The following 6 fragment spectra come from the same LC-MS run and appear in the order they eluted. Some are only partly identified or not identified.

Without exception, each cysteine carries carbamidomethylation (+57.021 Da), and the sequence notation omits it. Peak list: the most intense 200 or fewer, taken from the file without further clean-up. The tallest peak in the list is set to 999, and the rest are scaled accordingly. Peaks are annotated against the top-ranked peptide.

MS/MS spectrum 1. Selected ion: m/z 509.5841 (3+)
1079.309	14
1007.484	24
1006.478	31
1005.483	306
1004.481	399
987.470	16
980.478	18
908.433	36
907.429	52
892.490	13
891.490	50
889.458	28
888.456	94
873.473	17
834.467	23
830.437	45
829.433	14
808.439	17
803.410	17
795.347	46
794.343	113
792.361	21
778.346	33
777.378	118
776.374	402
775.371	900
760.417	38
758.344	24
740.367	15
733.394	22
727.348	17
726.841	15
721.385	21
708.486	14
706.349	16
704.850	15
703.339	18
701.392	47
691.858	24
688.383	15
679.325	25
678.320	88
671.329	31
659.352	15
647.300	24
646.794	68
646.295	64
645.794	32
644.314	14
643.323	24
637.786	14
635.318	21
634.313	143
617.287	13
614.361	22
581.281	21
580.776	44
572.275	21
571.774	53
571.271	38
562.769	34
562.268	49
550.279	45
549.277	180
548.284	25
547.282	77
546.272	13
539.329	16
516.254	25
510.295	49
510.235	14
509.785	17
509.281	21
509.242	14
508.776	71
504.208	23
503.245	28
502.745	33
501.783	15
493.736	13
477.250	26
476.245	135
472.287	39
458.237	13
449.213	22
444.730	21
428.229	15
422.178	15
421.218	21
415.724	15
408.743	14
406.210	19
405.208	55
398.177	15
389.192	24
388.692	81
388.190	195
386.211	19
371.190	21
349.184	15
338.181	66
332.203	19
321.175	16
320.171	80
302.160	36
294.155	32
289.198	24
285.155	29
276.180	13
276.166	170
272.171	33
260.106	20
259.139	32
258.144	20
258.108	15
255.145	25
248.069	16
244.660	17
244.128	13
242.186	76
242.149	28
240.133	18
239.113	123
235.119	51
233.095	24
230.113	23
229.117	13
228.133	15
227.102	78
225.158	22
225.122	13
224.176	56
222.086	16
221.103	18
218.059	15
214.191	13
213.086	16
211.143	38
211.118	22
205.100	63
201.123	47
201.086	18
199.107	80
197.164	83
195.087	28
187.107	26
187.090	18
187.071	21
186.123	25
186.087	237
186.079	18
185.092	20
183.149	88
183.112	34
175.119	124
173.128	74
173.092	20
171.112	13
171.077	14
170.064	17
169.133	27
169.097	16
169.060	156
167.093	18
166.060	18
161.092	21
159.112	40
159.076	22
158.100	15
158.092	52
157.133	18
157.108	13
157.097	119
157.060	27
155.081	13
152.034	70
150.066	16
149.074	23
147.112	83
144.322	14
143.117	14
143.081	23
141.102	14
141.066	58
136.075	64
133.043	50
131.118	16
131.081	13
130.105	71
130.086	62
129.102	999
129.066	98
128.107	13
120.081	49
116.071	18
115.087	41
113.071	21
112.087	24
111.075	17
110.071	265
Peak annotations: 175.119 y1; 276.166 y2; 405.208 y3; 476.245 y4; 547.282 y5; 634.313 y6; 794.343 y7; 907.429 y8; 1004.481 y9; 502.745 y9²⁺; 571.271 y10²⁺; 671.329 y12²⁺; 186.087 b2; 285.155 b3; 733.394 b7; 157.108 y1-H2O; 259.139 y2-NH3; 458.237 y4-H2O; 230.113 y4-NH3²⁺; 617.287 y6-NH3; 493.736 y9-H2O²⁺; 562.268 y10-H2O²⁺; 726.841 y13-NH3²⁺; 169.060 b2-NH3; 158.092 a2; 320.171 VTH-H2O internal; 338.181 VTH internal; 110.071 immonium H; 112.087 immonium R-NH3; 133.043 immonium C(cam); 111.075 immonium H+i; 170.064 b2-NH3+i; 187.090 b2+i; 321.175 VTH-H2O internal+i; 406.210 y3+i; 477.250 y4+i; 503.245 y9²⁺+i; 548.284 y5+i; 562.769 y10-H2O²⁺+i; 571.774 y10²⁺+i; 572.275 y10²⁺+2i; 635.318 y6+i; 727.348 y13-NH3²⁺+i; 795.347 y7+i; 908.433 y8+i; 1005.483 y9+i; 1006.478 y9+2i; 1007.484 y9+3i
Sequence: GQVTHPLCSAAETR, probability 99%
PTMs: only the fixed ones
Formula: C62H103N21O22S
Explained intensity: 31%
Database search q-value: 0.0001
Protein match: Nicotinate phosphoribosyltransferase (NAPRT, A0A671WFT6)
Another precursor seems to contribute: LQENICSR [z=2] - 242.149 b2; 371.190 b3; 422.178 y3; 758.344 b6; 778.346 y6

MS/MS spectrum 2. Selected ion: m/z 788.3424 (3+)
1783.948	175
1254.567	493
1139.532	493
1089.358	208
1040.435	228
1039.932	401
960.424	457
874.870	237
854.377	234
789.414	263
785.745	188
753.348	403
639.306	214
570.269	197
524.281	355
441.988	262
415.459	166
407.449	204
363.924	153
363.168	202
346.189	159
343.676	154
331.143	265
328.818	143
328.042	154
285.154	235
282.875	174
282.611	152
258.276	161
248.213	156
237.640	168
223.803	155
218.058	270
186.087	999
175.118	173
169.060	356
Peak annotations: 175.118 y1; 524.281 y4; 639.306 y5; 753.348 y6; 1139.532 y10; 570.269 y10²⁺; 1254.567 y11; 874.870 y15²⁺; 1039.932 y18²⁺; 186.087 b2; 285.154 b3; 169.060 b2-NH3; 218.058 CG internal; 331.143 CGL internal; 1040.435 y18²⁺+i
Sequence: GQVCGLCGNYDGNSKNDFTTR, probability 90%
PTMs: only the fixed ones
Formula: C95H147N31O36S2
Explained intensity: 57%
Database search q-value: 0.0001

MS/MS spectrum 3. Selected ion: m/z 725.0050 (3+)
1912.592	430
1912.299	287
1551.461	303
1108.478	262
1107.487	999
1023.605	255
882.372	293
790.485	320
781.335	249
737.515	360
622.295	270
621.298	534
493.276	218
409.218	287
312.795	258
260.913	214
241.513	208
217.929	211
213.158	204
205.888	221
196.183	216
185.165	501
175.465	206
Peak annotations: 409.218 y3; 621.298 y5; 781.335 y6; 882.372 y7; 1107.487 y9; 213.158 b2; 185.165 a2
Sequence: VLENFYGKDPQTCPDFSR, probability 90%
PTMs: only the fixed ones
Formula: C96H141N25O31S
Explained intensity: 42%
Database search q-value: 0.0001
Protein match: Aldehyde dehydrogenase (ALDH3B2, A0A671U8A5)

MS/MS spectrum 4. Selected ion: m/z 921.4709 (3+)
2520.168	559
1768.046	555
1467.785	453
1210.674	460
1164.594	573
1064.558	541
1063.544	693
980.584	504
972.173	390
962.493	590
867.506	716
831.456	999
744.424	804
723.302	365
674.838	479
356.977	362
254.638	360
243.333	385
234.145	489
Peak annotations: 234.145 y2; 744.424 y8; 831.456 y9; 962.493 y10; 1063.544 y11; 1164.594 y12; 867.506 b9; 980.584 b10; 1210.674 b12; 1467.785 b14
Sequence: LRGPVGTSVLTEEQMTTMSPTAAAVSK, probability 90%
PTMs: none
Formula: C116H200N32O41S2
Explained intensity: 61%
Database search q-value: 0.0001
Protein match: Nucleoprotein TPR (TPR, A0A671WMD6)

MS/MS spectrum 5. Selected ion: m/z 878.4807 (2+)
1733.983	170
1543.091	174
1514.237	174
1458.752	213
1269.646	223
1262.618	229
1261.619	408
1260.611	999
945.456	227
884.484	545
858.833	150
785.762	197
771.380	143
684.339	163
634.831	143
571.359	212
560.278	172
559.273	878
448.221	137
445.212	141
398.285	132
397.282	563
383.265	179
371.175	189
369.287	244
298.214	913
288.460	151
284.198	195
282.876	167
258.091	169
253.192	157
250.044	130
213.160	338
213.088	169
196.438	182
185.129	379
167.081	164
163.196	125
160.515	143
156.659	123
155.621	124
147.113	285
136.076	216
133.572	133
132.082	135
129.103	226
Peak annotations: 147.113 y1; 559.273 y5; 945.456 y9; 1260.611 y12; 1458.752 y14; 185.129 b2; 298.214 b3; 397.282 b4; 129.103 y1-H2O; 369.287 a4; 213.088 PD internal; 213.160 IV internal; 445.212 PFAE internal; 398.285 b4+i; 560.278 y5+i; 1261.619 y12+i; 1262.618 y12+2i
Sequence: ALIVVPFAEGSIPDEAK, probability 90%
PTMs: none
Formula: C81H130N18O25
Explained intensity: 56%
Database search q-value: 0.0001
Protein match: Serine and arginine rich splicing factor 11 (SRSF11, A0A671VQ05)

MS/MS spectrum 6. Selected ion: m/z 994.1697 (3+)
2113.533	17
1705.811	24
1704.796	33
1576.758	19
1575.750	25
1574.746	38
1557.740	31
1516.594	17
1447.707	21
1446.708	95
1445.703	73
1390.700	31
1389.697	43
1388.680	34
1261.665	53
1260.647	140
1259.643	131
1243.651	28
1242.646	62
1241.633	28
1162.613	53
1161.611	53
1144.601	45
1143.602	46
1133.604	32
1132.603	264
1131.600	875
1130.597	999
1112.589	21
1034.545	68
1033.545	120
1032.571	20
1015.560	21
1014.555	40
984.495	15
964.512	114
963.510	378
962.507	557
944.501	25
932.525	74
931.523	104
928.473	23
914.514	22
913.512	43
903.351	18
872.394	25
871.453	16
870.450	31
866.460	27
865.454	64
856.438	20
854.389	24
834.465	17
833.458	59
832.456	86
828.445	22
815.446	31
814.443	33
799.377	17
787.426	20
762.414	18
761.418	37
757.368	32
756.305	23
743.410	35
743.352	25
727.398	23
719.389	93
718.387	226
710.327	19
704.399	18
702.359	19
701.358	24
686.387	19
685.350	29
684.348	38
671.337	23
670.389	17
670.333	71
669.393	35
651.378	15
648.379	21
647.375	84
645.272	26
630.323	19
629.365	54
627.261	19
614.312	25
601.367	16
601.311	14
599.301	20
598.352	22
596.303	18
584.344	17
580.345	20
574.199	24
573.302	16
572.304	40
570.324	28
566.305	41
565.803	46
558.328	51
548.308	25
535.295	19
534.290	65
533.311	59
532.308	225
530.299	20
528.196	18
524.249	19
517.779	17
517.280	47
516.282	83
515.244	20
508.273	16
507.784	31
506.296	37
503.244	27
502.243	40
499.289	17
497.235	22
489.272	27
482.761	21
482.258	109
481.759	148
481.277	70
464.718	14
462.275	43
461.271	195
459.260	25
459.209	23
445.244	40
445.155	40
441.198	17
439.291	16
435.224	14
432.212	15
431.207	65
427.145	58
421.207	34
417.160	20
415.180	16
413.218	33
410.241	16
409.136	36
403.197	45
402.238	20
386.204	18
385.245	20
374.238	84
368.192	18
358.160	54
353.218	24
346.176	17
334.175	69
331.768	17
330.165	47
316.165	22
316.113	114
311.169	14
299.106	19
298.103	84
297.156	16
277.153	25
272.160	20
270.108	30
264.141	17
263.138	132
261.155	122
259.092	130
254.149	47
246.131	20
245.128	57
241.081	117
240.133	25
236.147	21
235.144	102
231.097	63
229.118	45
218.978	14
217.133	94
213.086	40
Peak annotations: 261.155 y2; 374.238 y3; 1130.597 y9; 565.803 y9²⁺; 1259.643 b12; 630.323 b12²⁺; 1112.589 y9-H2O; 710.327 b7-NH3; 1241.633 b12-H2O; 566.305 y9²⁺+i; 1131.600 y9+i; 1132.603 y9+2i; 1133.604 y9+3i; 1260.647 b12+i
Sequence: VFGAHQSHQVAPLTDVYQQQKDELNK, probability 60%; alternatively something else, probability 40%

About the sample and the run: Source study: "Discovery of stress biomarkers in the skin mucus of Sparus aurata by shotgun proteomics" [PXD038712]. Taxonomy: Sparus aurata. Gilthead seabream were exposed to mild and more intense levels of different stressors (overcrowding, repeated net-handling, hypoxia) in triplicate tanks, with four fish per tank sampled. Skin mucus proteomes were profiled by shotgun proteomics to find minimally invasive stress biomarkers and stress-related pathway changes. Recorded for this sample: material: skin mucus; treatment: hypoxia. The peptides result from digestion with trypsin. The experiment used Q Exactive as its mass spectrometer.